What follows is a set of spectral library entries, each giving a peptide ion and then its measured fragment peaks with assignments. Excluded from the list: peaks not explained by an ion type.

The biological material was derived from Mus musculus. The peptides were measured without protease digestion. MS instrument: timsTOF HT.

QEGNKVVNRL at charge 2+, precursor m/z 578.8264
271.175	0.014 "y2-NH3+"
364.739	0.032 "y6++"
402.247	0.073 "y3+"
450.271	0.034 "y8++"
501.315	0.260 "y4+"
513.286	0.014 "b9++"
557.272	0.034 "b5+"
569.823	0.391 "prec-H2O++"
570.317	1.000 "prec-NH3++"
583.359	0.019 "y5-NH3+"
600.384	0.121 "y5+"
656.345	0.013 "b6+"
728.483	0.037 "y6+"
738.391	0.018 "b7-NH3+"
755.413	0.014 "b7+"
899.546	0.032 "y8+"
Reliability: 99%